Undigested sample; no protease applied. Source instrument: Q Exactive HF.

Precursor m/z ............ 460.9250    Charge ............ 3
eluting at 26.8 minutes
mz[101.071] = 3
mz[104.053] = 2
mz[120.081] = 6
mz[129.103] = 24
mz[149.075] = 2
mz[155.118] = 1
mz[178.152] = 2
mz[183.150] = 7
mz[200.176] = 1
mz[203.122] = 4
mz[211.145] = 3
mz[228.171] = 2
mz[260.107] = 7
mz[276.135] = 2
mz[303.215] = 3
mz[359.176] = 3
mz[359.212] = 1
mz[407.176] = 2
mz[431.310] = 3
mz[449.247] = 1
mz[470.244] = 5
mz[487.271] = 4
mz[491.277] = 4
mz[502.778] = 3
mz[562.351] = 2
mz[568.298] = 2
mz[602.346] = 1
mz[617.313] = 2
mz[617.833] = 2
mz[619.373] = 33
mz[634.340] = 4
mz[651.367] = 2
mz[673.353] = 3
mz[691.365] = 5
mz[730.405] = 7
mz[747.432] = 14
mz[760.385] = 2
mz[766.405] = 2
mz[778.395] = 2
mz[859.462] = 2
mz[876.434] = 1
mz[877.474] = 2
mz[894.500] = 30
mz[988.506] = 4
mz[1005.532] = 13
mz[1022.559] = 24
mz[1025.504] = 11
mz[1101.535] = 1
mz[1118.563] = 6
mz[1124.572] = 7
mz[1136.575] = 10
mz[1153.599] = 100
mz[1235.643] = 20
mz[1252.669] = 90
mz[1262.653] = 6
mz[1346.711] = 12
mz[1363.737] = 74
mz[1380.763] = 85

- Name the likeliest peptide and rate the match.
  KVMQFQGMKRK
Conf.: 99%
Next best: none

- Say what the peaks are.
  101.071 immonium Q, 104.053 immonium M, 120.081 immonium F, 129.103 y1-H2O, 200.176 a2, 211.145 b2-NH3, 228.171 b2, 260.107 int. MQ, 276.135 int. QF, 303.215 y2, 359.176 int. VMQ, 359.212 b3, 407.176 int. MQF, 431.310 y3, 470.244 b4-NH3, 487.271 b4, 562.351 y4, 602.346 y5-NH3, 617.313 b5-NH3, 617.833 b10++, 619.373 y5, 634.340 b5, 730.405 y6-NH3, 747.432 y6, 877.474 y7-NH3, 894.500 y7, 1005.532 y8-NH3, 1022.559 y8, 1136.575 y9-NH3, 1153.599 y9, 1235.643 y10-NH3, 1252.669 y10, 1380.763 parent